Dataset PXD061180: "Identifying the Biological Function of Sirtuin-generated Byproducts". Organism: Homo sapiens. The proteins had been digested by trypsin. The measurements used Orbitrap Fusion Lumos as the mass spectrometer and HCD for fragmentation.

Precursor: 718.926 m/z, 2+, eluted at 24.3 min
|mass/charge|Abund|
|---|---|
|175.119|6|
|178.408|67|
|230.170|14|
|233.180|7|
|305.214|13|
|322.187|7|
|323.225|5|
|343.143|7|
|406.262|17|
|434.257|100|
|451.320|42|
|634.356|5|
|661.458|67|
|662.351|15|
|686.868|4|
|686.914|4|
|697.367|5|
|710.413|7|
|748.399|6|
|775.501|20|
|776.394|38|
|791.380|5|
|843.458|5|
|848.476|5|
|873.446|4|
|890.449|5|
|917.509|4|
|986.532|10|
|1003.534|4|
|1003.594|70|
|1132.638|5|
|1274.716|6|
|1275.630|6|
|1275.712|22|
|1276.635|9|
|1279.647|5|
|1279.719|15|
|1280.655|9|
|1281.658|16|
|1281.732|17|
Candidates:
  (tmtpro)-EPMNPIK(tmtpro), 99%
Calculated mass: 1435.8354 Da | Backbone bonds with an ion: 5 of 6 | Source protein: Inorganic pyrophosphatase 2, mitochondrial (PPA2, Q9H2U2) | Residues: 112-118 | Order not shown by the fragments: P2-M3
Identified fragments:
m/z 305.214: cleaved tag
m/z 343.143: internal-PMN
m/z 406.262: a1
m/z 434.257: b1
m/z 451.320: y1
m/z 634.356: a3
m/z 661.458: y3
m/z 662.351: b3
m/z 710.413: precursor-17(2+)
m/z 748.399: a4
m/z 775.501: y4
m/z 776.394: b4
m/z 873.446: b5
m/z 986.532: b6
m/z 1003.594: y6